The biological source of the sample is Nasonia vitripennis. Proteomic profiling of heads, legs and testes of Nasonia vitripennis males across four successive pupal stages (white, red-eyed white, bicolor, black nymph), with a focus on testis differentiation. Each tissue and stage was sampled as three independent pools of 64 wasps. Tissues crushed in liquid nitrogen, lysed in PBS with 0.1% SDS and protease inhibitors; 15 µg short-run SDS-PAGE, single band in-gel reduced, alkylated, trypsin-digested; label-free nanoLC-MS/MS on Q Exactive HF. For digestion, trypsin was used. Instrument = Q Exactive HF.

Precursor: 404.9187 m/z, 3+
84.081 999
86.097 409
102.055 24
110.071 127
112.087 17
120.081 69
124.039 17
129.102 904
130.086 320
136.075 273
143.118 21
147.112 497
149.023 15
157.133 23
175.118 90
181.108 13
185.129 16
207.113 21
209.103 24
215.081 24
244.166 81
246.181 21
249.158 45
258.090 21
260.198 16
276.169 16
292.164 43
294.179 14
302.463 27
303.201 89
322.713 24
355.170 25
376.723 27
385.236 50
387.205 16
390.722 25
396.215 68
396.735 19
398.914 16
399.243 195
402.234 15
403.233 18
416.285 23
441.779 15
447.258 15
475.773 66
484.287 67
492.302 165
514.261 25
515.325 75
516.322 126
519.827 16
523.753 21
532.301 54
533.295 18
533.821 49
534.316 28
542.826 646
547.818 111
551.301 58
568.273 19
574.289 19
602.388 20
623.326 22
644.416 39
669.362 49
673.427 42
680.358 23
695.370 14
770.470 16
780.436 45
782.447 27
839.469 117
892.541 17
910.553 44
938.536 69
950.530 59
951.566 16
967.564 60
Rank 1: KTGRPSGIIGVK
Match probability: 0.99
Calculated monoisotopic mass: 1211.7350 Da
Precursor mass error: -0.6 ppm
Share of listed intensity explained: 66%
Backbone bonds with an ion: 8 of 11
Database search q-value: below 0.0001
Measured neutral mass: 1211.734 Da
Order not fixed by the main ion series: G3-R4, S6-I8
Annotation: 84.081 [imm(K-NH3)], 86.097 [imm(L/I)], 112.087 [imm(R-NH3)], 129.102 [y(1)-H2O], 130.086 [y(1)-NH3], 147.112 [y(1)], 246.181 [y(2)], 303.201 [y(3)], 390.722 [b(8)-NH3²⁺], 398.914 [prec-H2O³⁺], 416.285 [y(4)], 447.258 [b(9)-NH3²⁺], 475.773 [b(10)-NH3²⁺], 484.287 [b(10)²⁺], 492.302 [y(10)²⁺], 533.821 [b(11)²⁺], 534.316 [y(11)-NH3²⁺], 542.826 [y(11)²⁺], 673.427 [y(7)], 770.470 [y(8)], 780.436 [b(8)-NH3], 892.541 [b(9)-H2O], 910.553 [b(9)], 950.530 [b(10)-NH3], 967.564 [b(10)]